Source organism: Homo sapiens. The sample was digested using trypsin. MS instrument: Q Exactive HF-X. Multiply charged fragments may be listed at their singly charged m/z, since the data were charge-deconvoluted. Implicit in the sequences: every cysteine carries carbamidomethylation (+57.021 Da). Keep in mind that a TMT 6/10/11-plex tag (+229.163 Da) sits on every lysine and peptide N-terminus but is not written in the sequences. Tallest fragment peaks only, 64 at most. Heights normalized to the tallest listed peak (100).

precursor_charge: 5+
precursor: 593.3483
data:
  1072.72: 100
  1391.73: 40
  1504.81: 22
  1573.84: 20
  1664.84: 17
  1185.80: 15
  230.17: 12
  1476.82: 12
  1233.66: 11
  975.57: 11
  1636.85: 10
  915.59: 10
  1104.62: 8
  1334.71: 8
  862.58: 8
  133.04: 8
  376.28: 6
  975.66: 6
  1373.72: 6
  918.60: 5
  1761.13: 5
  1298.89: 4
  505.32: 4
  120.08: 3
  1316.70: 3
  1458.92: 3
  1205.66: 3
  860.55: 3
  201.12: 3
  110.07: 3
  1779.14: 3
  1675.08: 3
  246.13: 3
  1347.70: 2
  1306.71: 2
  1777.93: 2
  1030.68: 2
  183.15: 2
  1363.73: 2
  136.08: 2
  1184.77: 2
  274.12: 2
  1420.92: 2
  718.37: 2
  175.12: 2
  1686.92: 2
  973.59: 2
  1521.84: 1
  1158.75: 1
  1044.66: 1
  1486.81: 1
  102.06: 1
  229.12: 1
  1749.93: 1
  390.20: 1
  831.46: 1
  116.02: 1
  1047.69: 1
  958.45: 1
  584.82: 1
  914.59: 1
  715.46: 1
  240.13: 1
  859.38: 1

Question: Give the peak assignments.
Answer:
m/z 102.06: imm(E)
m/z 133.04: imm(C(cam))
m/z 230.17: whole tag
m/z 246.13: internal-LC-CO
m/z 274.12: internal-LC
m/z 376.28: y1
m/z 390.20: b1
m/z 505.32: y2
m/z 860.55: b3
m/z 862.58: y3
m/z 975.57: b4
m/z 975.66: y4
m/z 1072.72: y5
m/z 1104.62: b5
m/z 1185.80: y6
m/z 1205.66: a6
m/z 1233.66: b6
m/z 1298.89: y7
m/z 1306.71: a7
m/z 1316.70: b7-H2O
m/z 1334.71: b7
m/z 1363.73: a8
m/z 1373.72: b8-H2O
m/z 1391.73: b8
m/z 1458.92: y8
m/z 1476.82: a9
m/z 1486.81: b9-H2O
m/z 1504.81: b9
m/z 1636.85: a10
m/z 1664.84: b10
m/z 1749.93: a11
m/z 1777.93: b11

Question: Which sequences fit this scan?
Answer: CIKDEETGLCLLPLKEK
How sure: secure, 99%

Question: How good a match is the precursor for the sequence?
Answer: Using the theoretical m/z of 593.3484, one obtains an error of -0.1 ppm.

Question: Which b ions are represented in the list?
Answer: b1, b3, b4, b5, b6, b7, b8, b9, b10 and b11.

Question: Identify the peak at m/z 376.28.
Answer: Ion y1 is the peak at m/z 376.28: the last residue (K), charge 1+.